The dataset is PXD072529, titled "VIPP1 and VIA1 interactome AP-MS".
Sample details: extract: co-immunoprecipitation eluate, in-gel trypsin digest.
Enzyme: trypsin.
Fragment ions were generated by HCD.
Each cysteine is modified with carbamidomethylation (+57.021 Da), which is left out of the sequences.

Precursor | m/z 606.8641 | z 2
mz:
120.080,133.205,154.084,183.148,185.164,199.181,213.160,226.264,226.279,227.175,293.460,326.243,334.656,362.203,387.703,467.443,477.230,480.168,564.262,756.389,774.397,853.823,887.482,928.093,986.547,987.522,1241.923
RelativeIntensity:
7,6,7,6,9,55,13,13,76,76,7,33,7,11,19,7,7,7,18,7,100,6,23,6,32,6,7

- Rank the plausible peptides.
  IIVLPISDNTK [confident]

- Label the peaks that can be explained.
  185.164  internal-IV-CO
199.181  a2
213.160  internal-IV
227.175  b2
326.243  b3
362.203  y3
387.703  y7^2
477.230  y4
564.262  y5
756.389  y7-H2O
774.397  y7
887.482  y8
986.547  y9

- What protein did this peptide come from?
  Mitogen-activated protein kinase (CHLRE_13g607300v5, A0A2K3D1L5, Chlamydomonas reinhardtii), residues 319 to 329.

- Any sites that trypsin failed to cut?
  The peptide contains none.